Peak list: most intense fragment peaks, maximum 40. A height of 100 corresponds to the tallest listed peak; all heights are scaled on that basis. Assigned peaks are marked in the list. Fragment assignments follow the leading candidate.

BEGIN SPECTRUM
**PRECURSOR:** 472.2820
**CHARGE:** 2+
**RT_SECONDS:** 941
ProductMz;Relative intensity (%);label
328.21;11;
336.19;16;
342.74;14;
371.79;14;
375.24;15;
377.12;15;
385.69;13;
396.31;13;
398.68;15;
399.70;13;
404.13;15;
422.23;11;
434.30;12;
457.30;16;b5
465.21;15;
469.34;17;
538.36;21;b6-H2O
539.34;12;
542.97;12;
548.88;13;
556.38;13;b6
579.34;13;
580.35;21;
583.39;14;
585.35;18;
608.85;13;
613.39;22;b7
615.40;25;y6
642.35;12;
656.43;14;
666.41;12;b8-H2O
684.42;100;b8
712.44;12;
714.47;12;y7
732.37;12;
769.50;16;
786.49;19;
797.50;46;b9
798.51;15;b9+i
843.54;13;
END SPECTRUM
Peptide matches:
* TGAVKVGAIQ - 99%
Modified residues: none
Chemical formula: C41H74N12O13
Precursor error: -0.4 ppm
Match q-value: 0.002
Observed mass: 942.549 Da
Cleavage: one end was not made by the enzyme
Order not shown by the fragments: T1-A3

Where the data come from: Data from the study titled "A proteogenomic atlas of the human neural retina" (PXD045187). Species of origin: Homo sapiens. The sample: material: neural retina; clinical group: healthy (no visual impairment). Enzymatic digestion was performed using chymotrypsin. Mass spectrometer used: timsTOF Pro 2. Fragments were measured at unit resolution, so match them within 0.5 m/z.